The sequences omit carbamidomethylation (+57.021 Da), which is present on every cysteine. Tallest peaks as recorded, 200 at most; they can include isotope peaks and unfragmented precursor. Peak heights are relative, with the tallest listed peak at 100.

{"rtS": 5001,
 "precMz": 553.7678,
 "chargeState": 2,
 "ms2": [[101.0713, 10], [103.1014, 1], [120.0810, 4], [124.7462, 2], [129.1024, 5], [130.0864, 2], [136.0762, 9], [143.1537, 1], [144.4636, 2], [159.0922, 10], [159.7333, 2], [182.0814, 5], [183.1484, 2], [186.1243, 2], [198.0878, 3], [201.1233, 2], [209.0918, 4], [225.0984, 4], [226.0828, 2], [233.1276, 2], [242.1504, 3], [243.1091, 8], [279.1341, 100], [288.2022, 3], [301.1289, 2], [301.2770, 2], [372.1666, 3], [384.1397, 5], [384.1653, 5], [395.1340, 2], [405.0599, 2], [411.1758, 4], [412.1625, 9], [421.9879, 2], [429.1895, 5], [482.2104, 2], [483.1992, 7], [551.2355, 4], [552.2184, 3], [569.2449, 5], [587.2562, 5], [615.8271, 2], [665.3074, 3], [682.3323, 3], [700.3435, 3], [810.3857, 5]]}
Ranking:
1) QNWASLQPY (confidence 99%)
Mods: none
Theoretical neutral mass: 1105.5193 Da
Precursor error: +1.6 ppm
Cleavages seen: 6 of 8
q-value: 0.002
Termini: one end was not made by the enzyme
Residues whose order the peaks leave open: Q1-N2, A4-S5
Peak labels: 182.08 [y1+], 279.13 [y2+], 243.11 [b2+], 429.19 [b3+], 587.26 [b5+], 700.34 [b6+], 225.10 [b2-H2O+], 226.08 [b2-NH3+], 411.18 [b3-H2O+], 412.16 [b3-NH3+], 482.21 [b4-H2O+], 483.20 [b4-NH3+], 569.24 [b5-H2O+], 682.33 [b6-H2O+], 810.39 [b7-H2O+], 101.07 [a1+], 201.12 [internal SL], 242.15 [internal LQ], 301.13 [internal NW], 372.17 [internal NWA], 136.08 [imm Y], 159.09 [imm W]

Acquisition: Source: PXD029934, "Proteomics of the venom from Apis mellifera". This sample is of Apis mellifera origin. Conditions of this sample: material: crude venom. Protein digestion was performed with trypsin. Instrument = Q Exactive HF-X.